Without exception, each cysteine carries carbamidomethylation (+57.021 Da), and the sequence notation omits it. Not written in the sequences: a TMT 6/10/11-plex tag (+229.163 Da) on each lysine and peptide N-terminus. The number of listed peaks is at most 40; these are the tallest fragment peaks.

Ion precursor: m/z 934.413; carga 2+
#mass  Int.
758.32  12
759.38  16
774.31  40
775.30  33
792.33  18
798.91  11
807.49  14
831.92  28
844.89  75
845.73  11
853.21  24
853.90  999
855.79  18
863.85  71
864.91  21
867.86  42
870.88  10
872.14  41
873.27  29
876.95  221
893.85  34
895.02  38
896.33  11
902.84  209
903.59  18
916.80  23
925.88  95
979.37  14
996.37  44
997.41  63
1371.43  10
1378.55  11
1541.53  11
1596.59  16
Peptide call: unknown

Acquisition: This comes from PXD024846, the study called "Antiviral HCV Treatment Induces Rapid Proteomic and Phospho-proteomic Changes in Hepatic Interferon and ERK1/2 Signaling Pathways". The sample was sourced from Homo sapiens. Sample conditions: material: liver biopsy; clinical group: chronic hepatitis C virus infection; treatment: before and after direct-acting antiviral therapy mixed in TMT plex. Analysis was carried out on Orbitrap Fusion. Fragment m/z values are accurate only to about 0.5.